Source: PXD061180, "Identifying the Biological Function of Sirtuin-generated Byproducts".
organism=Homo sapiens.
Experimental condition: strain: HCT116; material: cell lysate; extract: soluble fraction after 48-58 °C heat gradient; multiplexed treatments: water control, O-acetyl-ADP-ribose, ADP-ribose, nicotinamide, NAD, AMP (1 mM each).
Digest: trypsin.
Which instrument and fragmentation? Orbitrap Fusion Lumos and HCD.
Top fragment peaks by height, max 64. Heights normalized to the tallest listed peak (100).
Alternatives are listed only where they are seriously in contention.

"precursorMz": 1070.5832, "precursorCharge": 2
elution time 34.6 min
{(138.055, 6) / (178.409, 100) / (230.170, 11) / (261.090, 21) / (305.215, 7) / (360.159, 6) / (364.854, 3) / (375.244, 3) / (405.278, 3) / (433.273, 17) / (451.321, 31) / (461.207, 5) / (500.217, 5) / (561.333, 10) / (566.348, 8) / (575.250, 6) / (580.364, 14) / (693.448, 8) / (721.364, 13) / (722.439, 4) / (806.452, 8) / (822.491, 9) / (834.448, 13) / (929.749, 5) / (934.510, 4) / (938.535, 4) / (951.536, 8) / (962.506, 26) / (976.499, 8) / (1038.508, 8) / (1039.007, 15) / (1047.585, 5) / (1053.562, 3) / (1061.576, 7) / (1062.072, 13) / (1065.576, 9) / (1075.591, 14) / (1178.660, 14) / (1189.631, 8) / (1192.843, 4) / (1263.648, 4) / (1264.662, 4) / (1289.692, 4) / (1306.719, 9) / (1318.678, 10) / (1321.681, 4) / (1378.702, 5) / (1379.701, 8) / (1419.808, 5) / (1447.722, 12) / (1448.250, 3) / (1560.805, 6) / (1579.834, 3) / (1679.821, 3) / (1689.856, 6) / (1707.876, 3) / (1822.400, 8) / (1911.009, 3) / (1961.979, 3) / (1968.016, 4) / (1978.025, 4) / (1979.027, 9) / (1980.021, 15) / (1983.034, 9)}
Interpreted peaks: y1+ 451.321; y2+ 580.364; y3+ 693.448; y4+ 822.491; y5+ 951.536; y6+ 1065.576; y7+ 1178.660; y8+ 1306.719; y9+ 1419.808; y10+ 1579.834; b1+ 433.273; b2+ 561.333; b3+ 721.364; b4+ 834.448; b5+ 962.506; b6+ 1075.591; b7+ 1189.631; b8+ 1318.678; b9+ 1447.722; b10+ 1560.805; b11+ 1689.856; y5-NH3+ 934.510; y8-NH3+ 1289.692; a1+ 405.278; a4+ 806.452; precursor-H2O++ 1061.576; precursor-NH3++ 1062.072; intact tag 305.215
Candidate sequences:
#1 [TMTpro]-QQC[Carbamidomethyl]IQLNEEIEK[TMTpro]	99%
Chemical formula: C79[13C]14H156N20[15N]4O30S
Calculated mass: 2139.1491 Da
Precursor error: +1.3 ppm
Bond coverage: 11 of 11
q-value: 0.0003
Protein: A-kinase anchor protein 9 (AKAP9, Q99996)
Position in protein: 834-845
Organism: Homo sapiens
Observed mass: 2139.152 Da
Order not shown by the fragments: none